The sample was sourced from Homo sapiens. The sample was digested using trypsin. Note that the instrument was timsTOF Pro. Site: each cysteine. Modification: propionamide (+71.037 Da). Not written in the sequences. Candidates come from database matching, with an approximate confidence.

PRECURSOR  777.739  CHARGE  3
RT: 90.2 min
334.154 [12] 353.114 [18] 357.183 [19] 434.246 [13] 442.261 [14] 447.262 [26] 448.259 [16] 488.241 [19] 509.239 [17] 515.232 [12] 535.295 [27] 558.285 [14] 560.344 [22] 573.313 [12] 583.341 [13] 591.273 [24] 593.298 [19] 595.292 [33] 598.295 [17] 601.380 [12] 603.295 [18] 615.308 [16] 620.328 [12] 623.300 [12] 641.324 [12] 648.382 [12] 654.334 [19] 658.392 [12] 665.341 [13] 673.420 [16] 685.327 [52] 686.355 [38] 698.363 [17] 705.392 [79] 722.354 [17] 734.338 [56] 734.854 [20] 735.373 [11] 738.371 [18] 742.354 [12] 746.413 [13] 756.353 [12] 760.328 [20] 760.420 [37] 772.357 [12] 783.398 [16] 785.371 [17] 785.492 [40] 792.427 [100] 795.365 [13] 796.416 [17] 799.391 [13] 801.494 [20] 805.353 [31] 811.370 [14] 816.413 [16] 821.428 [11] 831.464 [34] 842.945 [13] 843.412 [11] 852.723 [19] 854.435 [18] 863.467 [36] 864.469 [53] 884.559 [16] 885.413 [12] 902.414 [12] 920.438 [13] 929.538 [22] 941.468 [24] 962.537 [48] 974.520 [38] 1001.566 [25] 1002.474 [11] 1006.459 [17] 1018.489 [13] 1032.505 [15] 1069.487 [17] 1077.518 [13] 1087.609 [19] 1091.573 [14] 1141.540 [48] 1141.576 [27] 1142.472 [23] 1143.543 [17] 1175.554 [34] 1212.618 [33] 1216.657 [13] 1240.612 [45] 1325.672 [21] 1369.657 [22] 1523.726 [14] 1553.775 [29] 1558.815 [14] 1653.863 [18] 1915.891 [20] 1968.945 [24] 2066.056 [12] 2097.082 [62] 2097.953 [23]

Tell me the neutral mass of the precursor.
Neutral mass: 2330.195 Da; formula: (m/z − 1.00728) × 3.

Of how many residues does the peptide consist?
A total of 20 residues.

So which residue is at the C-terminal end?
The residue is lysine (K).

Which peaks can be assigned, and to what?
434.246	y3 +LCK
535.295	y4 +T
648.382	y5 +L
705.392	y6 +G
792.427	y7 +S
863.467	y8 +A
962.537	y9 +V
1091.573	y10 +E
2097.082	y18
785.371	b6
1141.540	b9 +LDQ
1240.612	b10 +V
1369.657	b11 +E
685.327	b11(2+)
734.854	b12(2+) +V
1212.618	a10

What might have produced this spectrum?
AYWQVHLDQVEVASGLTLCK (99%)

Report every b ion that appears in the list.
b6, b9, b10, b11 and b12.